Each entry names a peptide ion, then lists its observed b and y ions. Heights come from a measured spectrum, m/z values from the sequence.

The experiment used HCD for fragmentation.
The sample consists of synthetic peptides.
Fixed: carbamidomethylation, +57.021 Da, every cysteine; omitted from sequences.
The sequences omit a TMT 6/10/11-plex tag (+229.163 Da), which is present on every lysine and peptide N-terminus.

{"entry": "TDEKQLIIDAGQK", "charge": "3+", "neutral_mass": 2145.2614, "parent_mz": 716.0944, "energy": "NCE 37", "ions": [[331.218, 7, "b1+"], [376.276, 31, "y1+"], [446.245, 33, "b2+"], [466.776, 13, "b4++"], [504.334, 11, "y2+"], [530.806, 70, "b5++"], [561.356, 31, "y3+"], [575.287, 12, "b3+"], [587.348, 100, "b6++"], [632.393, 70, "y4+"], [643.890, 65, "b7++"], [700.432, 18, "b8++"], [747.420, 44, "y5+"], [757.945, 58, "b9++"], [786.498, 6, "y10++"], [793.464, 8, "b10++"], [821.974, 6, "b11++"], [851.019, 11, "y11++"], [860.504, 37, "y6+"], [886.004, 3, "b12++"], [908.533, 4, "y12++"], [932.545, 3, "b4+"], [973.588, 16, "y7+"], [1060.604, 6, "b5+"], [1086.672, 7, "y8+"], [1173.688, 5, "b6+"], [1214.731, 3, "y9+"], [1286.772, 4, "b7+"], [1399.856, 1, "b8+"], [1514.883, 4, "b9+"]]}

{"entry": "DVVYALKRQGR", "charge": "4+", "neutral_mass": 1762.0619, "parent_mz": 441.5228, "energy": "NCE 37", "ions": [[175.119, 20, "y1+"], [232.140, 5, "y2+"], [329.552, 3, "y6+++"], [345.197, 54, "b1+"], [353.231, 2, "y7+++"], [360.199, 12, "y3+"], [407.586, 5, "y8+++"], [437.283, 5, "y5++"], [440.608, 8, "y9+++"], [444.266, 100, "b2+"], [473.631, 34, "y10+++"], [493.825, 3, "y6++"], [529.343, 10, "y7++"], [543.334, 80, "b3+"], [610.875, 24, "y8++"], [624.392, 5, "b7++"], [660.409, 15, "y9++"], [706.397, 27, "b4+"], [709.943, 10, "y10++"], [777.434, 19, "b5+"], [890.518, 3, "b6+"]]}

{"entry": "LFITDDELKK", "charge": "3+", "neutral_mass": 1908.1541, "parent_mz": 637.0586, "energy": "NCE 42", "ions": [[343.254, 100, "b1+"], [367.270, 7, "y2++"], [376.276, 58, "y1+"], [423.812, 19, "y3++"], [488.334, 53, "y4++"], [490.323, 89, "b2+"], [545.847, 38, "y5++"], [603.407, 35, "b3+"], [653.885, 22, "y7++"], [704.454, 11, "b4+"], [710.427, 17, "y8++"], [733.534, 13, "y2+"], [767.450, 6, "b9++"], [783.961, 27, "y9++"], [819.481, 31, "b5+"], [846.618, 7, "y3+"], [934.508, 42, "b6+"], [975.660, 6, "y4+"], [1063.551, 20, "b7+"], [1090.687, 7, "y5+"], [1176.635, 9, "b8+"], [1205.714, 7, "y6+"], [1306.762, 15, "y7+"], [1419.846, 4, "y8+"], [1566.914, 2, "y9+"]]}

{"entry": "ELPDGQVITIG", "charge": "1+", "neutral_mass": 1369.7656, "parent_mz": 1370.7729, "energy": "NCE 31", "ions": [[359.213, 57, "b1+"], [472.297, 95, "b2+"], [569.350, 5, "b3+"], [684.377, 100, "b4+"], [741.398, 17, "b5+"], [869.457, 92, "b6+"], [899.483, 8, "y9+"], [968.525, 92, "b7+"], [1012.567, 3, "y10+"], [1081.609, 66, "b8+"], [1182.657, 39, "b9+"], [1295.741, 16, "b10+"]]}

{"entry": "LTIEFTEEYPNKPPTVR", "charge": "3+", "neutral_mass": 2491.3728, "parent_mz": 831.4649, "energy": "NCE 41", "ions": [[175.119, 42, "y1+"], [274.187, 7, "y2+"], [343.254, 51, "b1+"], [375.235, 2, "y3+"], [444.302, 62, "b2+"], [463.803, 4, "y6++"], [472.288, 14, "y4+"], [520.824, 1, "y7++"], [557.386, 40, "b3+"], [569.341, 100, "y5+"], [650.882, 8, "y9++"], [686.429, 83, "b4+"], [715.404, 2, "y10++"], [779.925, 1, "y11++"], [830.449, 1, "y12++"], [833.497, 28, "b5+"], [903.983, 1, "y13++"], [926.598, 5, "y6+"], [934.545, 14, "b6+"], [962.527, 3, "b12++"], [1040.641, 5, "y7+"], [1063.587, 14, "b7+"], [1137.694, 30, "y8+"], [1192.630, 12, "b8+"], [1300.757, 7, "y9+"], [1355.693, 3, "b9+"], [1429.800, 3, "y10+"], [1558.843, 2, "y11+"], [1659.890, 2, "y12+"], [1806.959, 1, "y13+"]]}

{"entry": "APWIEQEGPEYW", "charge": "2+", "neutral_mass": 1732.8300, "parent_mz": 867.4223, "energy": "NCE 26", "ions": [[205.097, 24, "y1+"], [301.207, 32, "b1+"], [368.160, 84, "y2+"], [584.339, 23, "b3+"], [594.256, 38, "y4+"], [651.277, 28, "y5+"], [697.423, 66, "b4+"], [780.320, 7, "y6+"], [826.466, 56, "b5+"], [908.378, 6, "y7+"], [954.525, 56, "b6+"], [1083.567, 100, "b7+"], [1140.589, 87, "b8+"], [1366.684, 42, "b10+"], [1433.637, 3, "y11+"], [1529.747, 4, "b11+"]]}

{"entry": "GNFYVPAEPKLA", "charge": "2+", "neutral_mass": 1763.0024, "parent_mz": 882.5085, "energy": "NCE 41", "ions": [[287.192, 15, "b1+"], [401.235, 43, "b2+"], [548.303, 76, "b3+"], [560.397, 8, "y3+"], [657.450, 79, "y4+"], [711.366, 100, "b4+"], [781.443, 4, "b10++"], [786.492, 7, "y5+"], [810.435, 42, "b5+"], [857.529, 4, "y6+"], [907.488, 2, "b6+"], [954.582, 27, "y7+"], [978.525, 5, "b7+"], [1053.651, 3, "y8+"], [1107.567, 5, "b8+"]]}

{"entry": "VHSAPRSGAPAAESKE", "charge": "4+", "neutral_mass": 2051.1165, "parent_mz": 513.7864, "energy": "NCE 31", "ions": [[148.060, 9, "y1+"], [233.652, 2, "b2++"], [277.168, 2, "b3++"], [296.679, 1, "y3++"], [312.687, 2, "b4++"], [329.239, 3, "b1+"], [364.875, 4, "b9+++"], [397.226, 4, "b10+++"], [420.905, 11, "b11+++"], [444.584, 3, "b12+++"], [466.298, 2, "b2+"], [505.318, 20, "y2+"], [546.809, 70, "b9++"], [592.350, 45, "y3+"], [595.336, 4, "b10++"], [624.367, 1, "b4+"], [630.854, 100, "b11++"], [635.695, 14, "b15+++"], [666.373, 63, "b12++"], [714.886, 3, "y12++"], [721.393, 16, "y4+"], [730.894, 14, "b13++"], [774.410, 2, "b14++"], [792.430, 5, "y5+"], [793.920, 1, "y14++"], [863.467, 1, "y6+"]]}

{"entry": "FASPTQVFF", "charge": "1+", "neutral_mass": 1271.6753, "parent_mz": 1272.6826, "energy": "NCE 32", "ions": [[313.155, 2, "y2+"], [377.239, 26, "b1+"], [448.276, 50, "b2+"], [535.308, 80, "b3+"], [733.408, 26, "b5+"], [738.382, 10, "y6+"], [861.467, 100, "b6+"], [960.535, 67, "b7+"], [1107.604, 30, "b8+"]]}

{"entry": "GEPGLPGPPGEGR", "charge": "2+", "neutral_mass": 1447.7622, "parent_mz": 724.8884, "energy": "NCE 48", "ions": [[175.119, 34, "y1+"], [232.140, 51, "y2+"], [287.192, 63, "b1+"], [306.659, 3, "y6++"], [335.169, 4, "y7++"], [361.183, 5, "y3+"], [416.234, 100, "b2+"], [418.204, 4, "y4+"], [513.287, 17, "b3+"], [515.257, 14, "y5+"], [570.308, 71, "b4+"], [612.310, 15, "y6+"], [669.331, 9, "y7+"], [683.393, 31, "b5+"], [766.384, 27, "y8+"], [780.445, 3, "b6+"], [837.467, 11, "b7+"], [879.468, 1, "y9+"], [936.490, 3, "y10+"], [1033.542, 17, "y11+"]]}

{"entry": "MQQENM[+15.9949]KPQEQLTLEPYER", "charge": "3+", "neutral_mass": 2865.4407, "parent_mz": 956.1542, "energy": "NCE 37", "ions": [[175.119, 53, "y1+"], [304.162, 5, "y2+"], [361.211, 13, "b1+"], [454.230, 1, "y7++"], [467.225, 1, "y3+"], [489.269, 13, "b2+"], [564.278, 100, "y4+"], [617.328, 10, "b3+"], [682.857, 16, "b7++"], [693.320, 14, "y5+"], [731.383, 1, "b8++"], [746.370, 10, "b4+"], [751.878, 1, "y12++"], [795.413, 4, "b9++"], [806.404, 13, "y6+"], [859.934, 4, "b10++"], [860.413, 13, "b5+"], [907.452, 26, "y7+"], [930.507, 12, "y13++"], [980.505, 4, "b12++"], [1020.536, 16, "y8+"], [1031.029, 4, "b13++"], [1087.571, 3, "b14++"], [1148.595, 19, "y9+"], [1152.092, 4, "b15++"], [1277.637, 13, "y10+"], [1405.696, 5, "y11+"], [1502.749, 58, "y12+"]]}

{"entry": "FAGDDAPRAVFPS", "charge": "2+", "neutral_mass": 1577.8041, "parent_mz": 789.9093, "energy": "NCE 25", "ions": [[203.103, 18, "y2+"], [350.171, 8, "y3+"], [377.239, 16, "b1+"], [448.276, 10, "b2+"], [505.297, 3, "b3+"], [530.275, 7, "b8++"], [565.793, 3, "b9++"], [615.327, 18, "b10++"], [620.324, 41, "b4+"], [688.862, 40, "b11++"], [735.351, 100, "b5+"], [737.388, 12, "b12++"], [773.430, 10, "y7+"], [806.388, 12, "b6+"], [844.468, 91, "y8+"], [959.495, 25, "y9+"], [1131.543, 6, "y11+"], [1202.580, 6, "y12+"], [1229.648, 2, "b10+"], [1376.716, 2, "b11+"]]}